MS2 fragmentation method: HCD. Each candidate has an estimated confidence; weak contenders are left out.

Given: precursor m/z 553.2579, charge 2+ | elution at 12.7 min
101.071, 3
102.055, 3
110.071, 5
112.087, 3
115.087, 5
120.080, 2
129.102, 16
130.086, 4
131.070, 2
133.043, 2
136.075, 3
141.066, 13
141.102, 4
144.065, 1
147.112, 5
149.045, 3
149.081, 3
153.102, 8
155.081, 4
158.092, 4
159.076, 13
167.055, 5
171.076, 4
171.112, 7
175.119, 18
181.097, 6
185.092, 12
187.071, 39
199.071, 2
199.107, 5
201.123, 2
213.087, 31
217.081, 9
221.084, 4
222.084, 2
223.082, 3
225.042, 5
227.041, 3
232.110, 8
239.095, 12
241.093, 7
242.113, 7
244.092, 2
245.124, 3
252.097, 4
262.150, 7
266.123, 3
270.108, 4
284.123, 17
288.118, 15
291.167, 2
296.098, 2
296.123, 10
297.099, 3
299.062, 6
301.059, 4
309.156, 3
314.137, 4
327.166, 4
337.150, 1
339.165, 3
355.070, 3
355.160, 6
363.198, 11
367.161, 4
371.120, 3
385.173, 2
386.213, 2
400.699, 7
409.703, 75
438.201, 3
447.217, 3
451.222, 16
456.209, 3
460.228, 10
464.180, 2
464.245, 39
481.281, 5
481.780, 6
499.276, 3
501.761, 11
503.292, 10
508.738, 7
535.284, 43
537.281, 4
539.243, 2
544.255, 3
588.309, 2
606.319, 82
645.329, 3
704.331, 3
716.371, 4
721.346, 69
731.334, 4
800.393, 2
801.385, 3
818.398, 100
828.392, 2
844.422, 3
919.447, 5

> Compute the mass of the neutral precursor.
The value is 1104.501 Da, the product of (m/z − 1.00728) and 2.

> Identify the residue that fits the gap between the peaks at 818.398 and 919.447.
It works out to 101.049, which fits threonine (T) (residue mass 101.048).

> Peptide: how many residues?
Length: 11 residues.

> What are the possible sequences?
{"ADTPDAATTSR": "firm"}

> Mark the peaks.
imm(R-NH3) = 112.087, y1-NH3 = 158.092, a2 = 159.076, internal-TP-CO = 171.112, y1 = 175.119, internal-TP-H2O = 181.097, internal-PD-CO = 185.092, b2 = 187.071, internal-DT-H2O = 199.071, internal-TP = 199.107, internal-PD = 213.087, internal-DT = 217.081, y2-NH3 = 245.124, y2 = 262.150, b3-H2O = 270.108, internal-PDA = 284.123, b3 = 288.118, internal-PDAA = 355.160, y3 = 363.198, b4-H2O = 367.161, b4 = 385.173, y8-H2O++ = 400.699, y8++ = 409.703, y4-NH3 = 447.217, y9-H2O++ = 451.222, internal-PDAAT = 456.209, y9++ = 460.228, y4 = 464.245, y10-H2O++ = 508.738, y5 = 535.284, parent-H2O++ = 544.255, y6-H2O = 588.309, y6 = 606.319, y7 = 721.346, y8-H2O = 800.393, y8 = 818.398, y9 = 919.447